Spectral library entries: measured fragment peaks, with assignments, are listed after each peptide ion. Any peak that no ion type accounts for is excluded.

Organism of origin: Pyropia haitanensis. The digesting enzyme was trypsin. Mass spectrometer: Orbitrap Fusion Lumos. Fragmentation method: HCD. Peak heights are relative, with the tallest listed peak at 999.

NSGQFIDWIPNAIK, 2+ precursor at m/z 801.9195
147.111 62 y1
174.086 111 a2
186.087 56 int(GQ)
202.082 212 b2
212.102 42 int(PN)
259.104 84 b3
260.195 51 y2
273.117 75 int(SGQ)
276.134 101 int(QF)
283.140 219 int(PNA)
333.155 54 int(GQF)
369.149 40 b4-H2O
370.141 63 b4-NH3
387.163 115 b4
396.225 143 int(IPNA)
415.198 65 int(IDW)
525.308 40 y5-NH3
542.331 999 y5
562.267 37 int(FIDW)
655.409 113 y6
841.499 104 y7
938.521 39 y8-H2O
956.517 256 y8
1069.608 172 y9
1216.667 127 y10
Est. probability: 0.99

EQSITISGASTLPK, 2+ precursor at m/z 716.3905
129.065 269 int(GA)
173.128 135 int(SI-CO)
187.146 65 int(IT-CO)
201.122 58 int(SI)
215.139 69 int(IT)
240.097 542 b2-H2O
241.086 122 b2-NH3
244.166 605 y2
258.109 261 b2
284.160 174 int(SIT-H2O)
302.171 103 int(SIT)
327.131 611 b3-H2O
345.142 178 b3
357.247 102 y3
430.232 78 int(QSIT)
440.217 129 b4-H2O
541.265 218 b5-H2O
545.334 134 y5
673.387 306 y7
760.425 837 y8
855.498 82 y9-H2O
873.506 426 y9
974.556 999 y10
1087.643 150 y11
1174.664 443 y12
Est. probability: 0.99

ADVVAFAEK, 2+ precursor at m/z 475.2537
120.081 115 imm F
129.102 179 y1-H2O
130.086 62 y1-NH3
147.112 257 y1
159.076 263 a2
171.148 212 int(VV-CO)
187.071 471 b2
187.107 125 int(DV-CO)
191.116 66 int(AF-CO)
199.144 91 int(VV)
201.088 76 int(AE)
215.102 67 int(DV)
219.111 149 int(AF)
258.145 183 a3
270.181 74 int(VVA)
276.155 225 y2
286.139 328 b3
290.151 182 int(AFA)
318.183 108 int(VAF)
347.193 401 y3
494.261 423 y4
565.299 995 y5
664.370 999 y6
763.439 377 y7
878.463 158 y8
Est. probability: 0.99

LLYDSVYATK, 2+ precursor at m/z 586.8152
136.076 354 imm Y
199.181 748 a2
227.176 230 b2
319.199 225 y3
482.263 365 y4
668.362 276 y6
783.389 353 y7
946.455 999 y8
Est. probability: 0.99